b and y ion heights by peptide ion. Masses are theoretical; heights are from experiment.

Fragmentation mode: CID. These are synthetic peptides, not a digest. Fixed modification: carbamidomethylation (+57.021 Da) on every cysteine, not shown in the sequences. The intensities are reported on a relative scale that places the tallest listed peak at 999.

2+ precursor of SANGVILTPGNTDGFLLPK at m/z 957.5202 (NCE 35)
  (273.1194) 1 <b3>
  (330.1408) 5 <b4>
  (357.2496) 18 <y3>
  (429.2092) 30 <b5>
  (470.3337) 12 <y4>
  (531.2849) 6 <y10^2>
  (542.2933) 41 <b6>
  (579.8113) 8 <y11^2>
  (617.4021) 5 <y5>
  (630.3351) 8 <y12^2>
  (655.3774) 48 <b7>
  (674.4236) 28 <y6>
  (686.8772) 4 <y13^2>
  (743.4192) 13 <y14^2>
  (756.4250) 132 <b8>
  (789.4505) 54 <y7>
  (821.4642) 7 <y16^2>
  (853.4778) 6 <b9>
  (878.4856) 14 <y17^2>
  (890.4982) 20 <y8>
  (910.4993) 8 <b10>
  (1004.5411) 15 <y9>
  (1024.5422) 18 <b11>
  (1061.5626) 43 <y10>
  (1125.5898) 21 <b12>
  (1158.6154) 999 <y11>
  (1240.6168) 10 <b13>
  (1259.6631) 371 <y12>
  (1297.6383) 3 <b14>
  (1372.7471) 204 <y13>
  (1444.7067) 7 <b15>
  (1485.8312) 122 <y14>
  (1557.7908) 21 <b16>
  (1584.8995) 4 <y15>
  (1641.9210) 2 <y16>
  (1670.8748) 59 <b17>
  (1767.9276) 1 <b18>

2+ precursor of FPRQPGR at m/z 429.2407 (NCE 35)
  (175.1190) 552 <y1>
  (229.1295) 15 <y4^2>
  (232.1404) 57 <y2>
  (245.1284) 105 <b2>
  (265.1477) 24 <b4^2>
  (307.1801) 923 <y5^2>
  (313.6741) 20 <b5^2>
  (329.1932) 933 <y3>
  (342.1848) 85 <b6^2>
  (355.7065) 999 <y6^2>
  (401.2296) 441 <b3>
  (457.2518) 847 <y4>
  (529.2881) 629 <b4>
  (613.3528) 72 <y5>
  (626.3409) 34 <b5>
  (683.3624) 933 <b6>
  (710.4056) 40 <y6>

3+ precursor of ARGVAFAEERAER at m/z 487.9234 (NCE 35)
  (143.0871) 1 <b3^2>
  (175.1190) 153 <y1>
  (188.1030) 1 <y3^2>
  (228.1399) 48 <b5^2>
  (228.1455) 48 <b2>
  (266.1535) 288 <y4^2>
  (285.1670) 6 <b3>
  (301.6741) 11 <b6^2>
  (304.1616) 34 <y2>
  (330.6748) 999 <y5^2>
  (337.1927) 7 <b7^2>
  (375.1987) 115 <y3>
  (384.2354) 19 <b4>
  (395.1961) 17 <y6^2>
  (430.7147) 41 <y7^2>
  (455.2725) 120 <b5>
  (504.2489) 83 <y8^2>
  (531.2997) 28 <y4>
  (539.7675) 110 <y9^2>
  (544.2858) 91 <b10^2>
  (579.8044) 71 <b11^2>
  (589.3016) 81 <y10^2>
  (602.3409) 170 <b6>
  (617.8124) 419 <y11^2>
  (644.3256) 690 <b12^2>
  (660.3423) 20 <y5>
  (673.3780) 118 <b7>
  (695.8629) 2 <y12^2>
  (789.3849) 4 <y6>
  (802.4206) 520 <b8>
  (860.4221) 8 <y7>
  (931.4632) 62 <b9>
  (1007.4905) 1 <y8>
  (1078.5276) 7 <y9>
  (1158.6014) 1 <b11>

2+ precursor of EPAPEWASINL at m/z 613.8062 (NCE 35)
  (227.1026) 22 <b2>
  (246.1448) 552 <y2>
  (298.1397) 34 <b3>
  (359.2289) 74 <y3>
  (395.1925) 7 <b4>
  (446.2609) 280 <y4>
  (517.2980) 215 <y5>
  (524.2351) 125 <b5>
  (703.3774) 124 <y6>
  (710.3144) 237 <b6>
  (781.3515) 494 <b7>
  (832.4199) 21 <y7>
  (868.3835) 262 <b8>
  (929.4727) 76 <y8>
  (981.4677) 999 <b9>
  (1000.5098) 8 <y9>
  (1095.5105) 198 <b10>
  (1097.5626) 212 <y10>

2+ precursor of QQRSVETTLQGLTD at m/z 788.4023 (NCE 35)
  (235.0925) 49 <y2>
  (257.1244) 13 <b2>
  (348.1765) 36 <y3>
  (405.1980) 118 <y4>
  (413.2256) 62 <b3>
  (415.2118) 6 <b7^2>
  (500.2576) 66 <b4>
  (522.2776) 24 <b9^2>
  (533.2566) 394 <y5>
  (586.3069) 169 <b10^2>
  (599.3260) 251 <b5>
  (614.8177) 465 <b11^2>
  (646.3406) 329 <y6>
  (660.3437) 75 <y12^2>
  (671.3597) 918 <b12^2>
  (721.8835) 999 <b13^2>
  (724.3730) 87 <y13^2>
  (728.3686) 305 <b6>
  (747.3883) 247 <y7>
  (829.4163) 231 <b7>
  (848.4360) 177 <y8>
  (930.4639) 220 <b8>
  (977.4786) 142 <y9>
  (1043.5480) 521 <b9>
  (1076.5470) 15 <y10>
  (1163.5790) 43 <y11>
  (1171.6066) 740 <b10>
  (1228.6281) 87 <b11>
  (1319.6802) 30 <y12>
  (1341.7122) 79 <b12>

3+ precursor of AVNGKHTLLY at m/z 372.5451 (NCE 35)
  (171.1128) 152 <b2>
  (182.0812) 334 <y1>
  (285.1557) 16 <b3>
  (295.1652) 41 <y2>
  (304.1692) 5 <b6^2>
  (323.6816) 3 <y5^2>
  (342.1772) 35 <b4>
  (387.7291) 3 <y6^2>
  (408.2493) 3 <y3>
  (411.2350) 74 <b8^2>
  (416.2398) 33 <y7^2>
  (467.7771) 980 <b9^2>
  (470.2722) 15 <b5>
  (473.2613) 999 <y8^2>
  (509.2970) 5 <y4>
  (522.7955) 147 <y9^2>
  (607.3311) 2 <b6>
  (646.3559) 4 <y5>
  (708.3787) 1 <b7>
  (774.4509) 1 <y6>
  (821.4628) 5 <b8>
  (831.4723) 1 <y7>

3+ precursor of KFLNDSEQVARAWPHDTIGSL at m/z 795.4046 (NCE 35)
  (252.1525) 4 <b4^2>
  (276.1554) 34 <y3>
  (276.1707) 34 <b2>
  (353.1819) 6 <b6^2>
  (389.2395) 68 <y4>
  (389.2547) 68 <b3>
  (417.7032) 7 <b7^2>
  (420.2165) 3 <y8^2>
  (490.2871) 58 <y5>
  (503.2976) 11 <b4>
  (513.2562) 1 <y9^2>
  (531.2667) 9 <b9^2>
  (605.3141) 40 <y6>
  (618.3246) 108 <b5>
  (626.8253) 48 <y11^2>
  (644.8359) 75 <b11^2>
  (662.3439) 17 <y12^2>
  (680.3544) 204 <b12^2>
  (705.3566) 25 <b6>
  (711.8781) 8 <y13^2>
  (742.3730) 163 <y7>
  (773.3940) 999 <b13^2>
  (775.9073) 87 <y14^2>
  (821.9205) 115 <b14^2>
  (834.3992) 70 <b7>
  (839.4258) 578 <y8>
  (840.4286) 294 <y15^2>
  (883.9446) 220 <y16^2>
  (890.4499) 421 <b15^2>
  (941.4581) 96 <y17^2>
  (947.9634) 528 <b16^2>
  (962.4578) 20 <b8>
  (998.4796) 449 <y18^2>
  (998.4872) 449 <b17^2>
  (1025.5051) 81 <y9>
  (1055.0216) 557 <y19^2>
  (1055.0293) 557 <b18^2>
  (1061.5262) 13 <b9>
  (1083.5399) 78 <b19^2>
  (1096.5422) 17 <y10>
  (1127.0560) 28 <b20^2>
  (1128.5558) 894 <y20^2>
  (1132.5634) 11 <b10>
  (1252.6433) 22 <y11>
  (1288.6644) 5 <b11>
  (1323.6804) 20 <y12>
  (1359.7015) 3 <b12>
  (1422.7488) 1 <y13>
  (1545.7809) 20 <b13>
  (1550.8074) 3 <y14>
  (1766.8821) 1 <y16>
  (1881.9089) 1 <y17>

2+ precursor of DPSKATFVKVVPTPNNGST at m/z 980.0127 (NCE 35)
  (300.1190) 5 <b3>
  (378.1619) 3 <y4>
  (428.2140) 15 <b4>
  (492.2049) 6 <y5>
  (499.2511) 17 <b5>
  (537.3031) 6 <b10^2>
  (557.2986) 3 <y11^2>
  (589.2576) 203 <y6>
  (600.2988) 25 <b6>
  (606.8328) 1 <y12^2>
  (635.3637) 11 <b12^2>
  (680.3670) 4 <y13^2>
  (690.3053) 19 <y7>
  (747.3672) 41 <b7>
  (766.4094) 11 <y15^2>
  (787.3581) 564 <y8>
  (791.4354) 24 <b15^2>
  (830.4568) 36 <y16^2>
  (846.4356) 127 <b8>
  (848.4568) 58 <b16^2>
  (873.9729) 95 <y17^2>
  (876.9676) 43 <b17^2>
  (886.4265) 202 <y9>
  (920.4836) 159 <b18^2>
  (922.4993) 999 <y18^2>
  (974.5306) 2 <b9>
  (985.4949) 7 <y10>
  (1073.5990) 102 <b10>
  (1113.5898) 150 <y11>
  (1172.6674) 468 <b11>
  (1212.6583) 95 <y12>
  (1269.7201) 19 <b12>
  (1359.7267) 59 <y13>
  (1370.7678) 103 <b13>
  (1460.7744) 81 <y14>
  (1467.8206) 2 <b14>
  (1531.8115) 77 <y15>
  (1581.8635) 6 <b15>
  (1659.9065) 2 <y16>

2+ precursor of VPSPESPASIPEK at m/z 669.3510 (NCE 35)
  (197.1284) 29 <b2>
  (276.1554) 21 <y2>
  (284.1605) 115 <b3>
  (371.2107) 19 <y7^2>
  (373.2082) 694 <y3>
  (381.2133) 11 <b4>
  (414.7267) 60 <y8^2>
  (479.2480) 4 <y9^2>
  (486.2922) 63 <y4>
  (510.2558) 57 <b5>
  (527.7744) 802 <y10^2>
  (571.2904) 390 <y11^2>
  (573.3243) 56 <y5>
  (597.2878) 50 <b6>
  (619.8168) 999 <y12^2>
  (644.3614) 32 <y6>
  (694.3406) 4 <b7>
  (741.4141) 362 <y7>
  (765.3777) 35 <b8>
  (828.4462) 442 <y8>
  (852.4098) 29 <b9>
  (957.4888) 103 <y9>
  (965.4938) 490 <b10>
  (1054.5415) 820 <y10>
  (1062.5466) 11 <b11>
  (1141.5735) 500 <y11>
  (1191.5892) 66 <b12>
  (1238.6263) 31 <y12>

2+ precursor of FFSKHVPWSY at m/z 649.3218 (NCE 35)
  (182.0812) 2 <y1>
  (269.1132) 50 <y2>
  (295.1441) 56 <b2>
  (373.7029) 4 <b6^2>
  (382.1761) 21 <b3>
  (394.6899) 4 <y6^2>
  (422.2292) 7 <b7^2>
  (455.1925) 36 <y3>
  (458.7374) 6 <y7^2>
  (502.2534) 107 <y8^2>
  (510.2711) 26 <b4>
  (515.2689) 166 <b8^2>
  (552.2453) 745 <y4>
  (558.7849) 326 <b9^2>
  (575.7877) 103 <y9^2>
  (651.3137) 2 <y5>
  (746.3984) 999 <b6>
  (788.3726) 51 <y6>
  (843.4512) 44 <b7>
  (916.4676) 29 <y7>
  (1003.4996) 169 <y8>
  (1029.5305) 79 <b8>
  (1116.5625) 8 <b9>
  (1150.5680) 10 <y9>

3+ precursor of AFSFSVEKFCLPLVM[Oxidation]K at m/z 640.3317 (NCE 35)
  (219.1128) 49 <b2>
  (294.1482) 11 <y2>
  (302.1804) 67 <y5^2>
  (306.1448) 27 <b3>
  (358.7224) 16 <y6^2>
  (393.2166) 15 <y3>
  (438.7377) 20 <y7^2>
  (448.7292) 8 <b8^2>
  (453.2133) 10 <b4>
  (506.3007) 14 <y4>
  (512.2719) 23 <y8^2>
  (522.2635) 38 <b9^2>
  (540.2453) 32 <b5>
  (576.3194) 50 <y9^2>
  (602.2788) 57 <b10^2>
  (603.3535) 400 <y5>
  (640.8407) 2 <y10^2>
  (658.8208) 72 <b11^2>
  (690.3749) 148 <y11^2>
  (707.3472) 4 <b12^2>
  (716.4375) 82 <y6>
  (733.8909) 370 <y12^2>
  (763.8892) 7 <b13^2>
  (768.3563) 21 <b7>
  (807.4251) 230 <y13^2>
  (813.4235) 14 <b14^2>
  (850.9412) 999 <y14^2>
  (876.4681) 47 <y7>
  (886.9412) 25 <b15^2>
  (896.4512) 21 <b8>
  (924.4753) 12 <y15^2>
  (1023.5366) 14 <y8>
  (1043.5197) 16 <b9>
  (1151.6316) 1 <y9>
  (1203.5503) 13 <b10>
  (1316.6344) 22 <b11>

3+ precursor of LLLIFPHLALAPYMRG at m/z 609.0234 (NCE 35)
  (182.0941) 1 <y3^2>
  (227.1754) 94 <b2>
  (232.1404) 2 <y2>
  (312.1521) 69 <y5^2>
  (340.2595) 55 <b3>
  (347.6707) 17 <y6^2>
  (363.1809) 5 <y3>
  (417.7654) 4 <b7^2>
  (453.3435) 42 <b4>
  (474.3075) 20 <b8^2>
  (496.2733) 15 <y9^2>
  (509.8260) 31 <b9^2>
  (526.2442) 15 <y4>
  (564.8028) 43 <y10^2>
  (566.3680) 58 <b10^2>
  (600.4119) 34 <b5>
  (601.8866) 19 <b11^2>
  (613.3292) 8 <y11^2>
  (623.2970) 157 <y5>
  (650.4130) 2 <b12^2>
  (686.8633) 254 <y12^2>
  (694.3341) 29 <y6>
  (697.4647) 2 <b6>
  (731.9447) 3 <b13^2>
  (743.4054) 316 <y13^2>
  (799.9474) 999 <y14^2>
  (807.4182) 18 <y7>
  (834.5236) 4 <b7>
  (856.4894) 35 <y15^2>
  (875.5154) 1 <b15^2>
  (878.4553) 10 <y8>
  (947.6077) 1 <b8>
  (991.5394) 7 <y9>
  (1018.6448) 10 <b9>
  (1128.5983) 1 <y10>
  (1131.7289) 7 <b10>
  (1202.7660) 16 <b11>
  (1225.6510) 1 <y11>

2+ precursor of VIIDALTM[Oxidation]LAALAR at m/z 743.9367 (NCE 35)
  (213.1598) 15 <b2>
  (246.1561) 234 <y2>
  (326.2438) 34 <b3>
  (359.2401) 341 <y3>
  (381.2206) 6 <y7^2>
  (430.2773) 999 <y4>
  (441.2708) 62 <b4>
  (488.2864) 6 <y9^2>
  (501.3144) 271 <y5>
  (512.3079) 129 <b5>
  (523.8050) 18 <y10^2>
  (581.3184) 73 <y11^2>
  (614.3984) 223 <y6>
  (625.3920) 174 <b6>
  (637.8605) 354 <y12^2>
  (694.4025) 18 <y13^2>
  (726.4396) 157 <b7>
  (761.4338) 208 <y7>
  (862.4815) 462 <y8>
  (873.4750) 115 <b8>
  (975.5656) 235 <y9>
  (986.5591) 231 <b9>
  (1046.6027) 118 <y10>
  (1057.5962) 747 <b10>
  (1128.6333) 461 <b11>
  (1161.6296) 154 <y11>
  (1241.7174) 570 <b12>
  (1274.7137) 110 <y12>
  (1312.7545) 328 <b13>